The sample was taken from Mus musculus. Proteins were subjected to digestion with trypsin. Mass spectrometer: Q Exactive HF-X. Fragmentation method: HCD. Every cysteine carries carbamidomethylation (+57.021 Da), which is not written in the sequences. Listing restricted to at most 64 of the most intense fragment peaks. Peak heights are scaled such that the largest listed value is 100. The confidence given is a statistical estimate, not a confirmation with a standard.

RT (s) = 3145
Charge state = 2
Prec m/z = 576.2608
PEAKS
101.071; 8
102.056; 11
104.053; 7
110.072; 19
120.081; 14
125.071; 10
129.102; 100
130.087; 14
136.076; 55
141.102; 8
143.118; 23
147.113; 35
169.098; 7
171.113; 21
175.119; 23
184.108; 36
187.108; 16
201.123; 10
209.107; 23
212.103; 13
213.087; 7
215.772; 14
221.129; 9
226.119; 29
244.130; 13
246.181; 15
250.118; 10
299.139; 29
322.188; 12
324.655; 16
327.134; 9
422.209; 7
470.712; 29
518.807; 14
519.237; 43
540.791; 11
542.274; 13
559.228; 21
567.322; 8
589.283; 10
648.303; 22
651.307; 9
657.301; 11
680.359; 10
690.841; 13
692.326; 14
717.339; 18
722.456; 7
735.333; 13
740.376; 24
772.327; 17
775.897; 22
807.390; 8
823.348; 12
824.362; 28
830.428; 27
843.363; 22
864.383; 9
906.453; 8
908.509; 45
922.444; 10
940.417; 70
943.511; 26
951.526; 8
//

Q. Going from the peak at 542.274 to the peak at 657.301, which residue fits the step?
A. That is a gap of 115.027, so it matches aspartate (D) (residue mass 115.027).

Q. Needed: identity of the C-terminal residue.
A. It is arginine (R).

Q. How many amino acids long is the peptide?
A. Number of residues: 10.

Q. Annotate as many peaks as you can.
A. 175.119 (y1 +R); 542.274 (y4 +YFG); 657.301 (y5 +D); 772.327 (y6 +D); 843.363 (y7 +A); 940.417 (y8 +P); 470.712 (y8++); 519.237 (y9++ +P); 212.103 (b2 +NP); 184.108 (a2); 120.081 (imm F); 136.076 (imm Y)

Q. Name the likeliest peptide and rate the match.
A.
  NPPADDYFGR	high, 99%

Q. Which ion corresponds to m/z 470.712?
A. m/z 470.712 is due to y8++, that is, the last 8 residues (PADDYFGR), charge 2+.

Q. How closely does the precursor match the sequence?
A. The error is +2.4 ppm, given a calculated m/z of 576.2594.